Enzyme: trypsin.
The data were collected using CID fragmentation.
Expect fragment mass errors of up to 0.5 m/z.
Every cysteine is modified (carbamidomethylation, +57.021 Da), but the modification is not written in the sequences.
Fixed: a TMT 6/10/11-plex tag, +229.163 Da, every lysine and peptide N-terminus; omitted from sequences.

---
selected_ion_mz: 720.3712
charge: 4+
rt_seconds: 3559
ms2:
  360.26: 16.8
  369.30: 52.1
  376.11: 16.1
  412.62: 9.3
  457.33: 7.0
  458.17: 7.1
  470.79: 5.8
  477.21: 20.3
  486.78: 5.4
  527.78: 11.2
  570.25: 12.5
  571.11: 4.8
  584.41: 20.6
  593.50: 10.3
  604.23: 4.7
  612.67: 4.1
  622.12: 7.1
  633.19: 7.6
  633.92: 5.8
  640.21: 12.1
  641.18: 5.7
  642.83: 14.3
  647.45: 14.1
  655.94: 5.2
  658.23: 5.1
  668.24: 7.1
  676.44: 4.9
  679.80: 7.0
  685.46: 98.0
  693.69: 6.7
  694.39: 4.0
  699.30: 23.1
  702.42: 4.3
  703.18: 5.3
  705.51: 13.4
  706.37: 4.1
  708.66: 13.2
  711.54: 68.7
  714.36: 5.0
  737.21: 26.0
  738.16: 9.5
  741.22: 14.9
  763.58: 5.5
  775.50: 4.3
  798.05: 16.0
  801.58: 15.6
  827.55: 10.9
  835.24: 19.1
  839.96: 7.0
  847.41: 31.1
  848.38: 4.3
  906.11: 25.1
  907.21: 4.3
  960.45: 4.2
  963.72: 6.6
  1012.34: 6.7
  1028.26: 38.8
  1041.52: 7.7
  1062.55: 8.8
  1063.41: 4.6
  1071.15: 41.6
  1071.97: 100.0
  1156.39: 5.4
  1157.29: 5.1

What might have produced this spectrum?
NIPICLQAEEQERDESPYTK
Confidence: secure

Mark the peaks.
{"y4++": 369.30, "y1+": 376.11, "y5++": 412.62, "b2+": 457.33, "y2+": 477.21, "b8++": 570.25, "y3+": 640.21, "y3+ iso1": 641.18, "b10++": 699.30, "y4+": 737.21, "y4+ iso1": 738.16, "y10++": 741.22, "b5+ or b12++": 827.55, "b13++ or y13++": 906.11, "b15++": 1028.26, "b16-H2O++": 1062.55, "b16++": 1071.97}

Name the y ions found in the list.
y1, y2, y3, y4, y5 and y10.

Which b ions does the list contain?
b2, b8, b10, b15 and b16.

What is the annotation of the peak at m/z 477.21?
You are looking at y2+ at m/z 477.21, which corresponds to the last 2 residues (TK), charge 1+.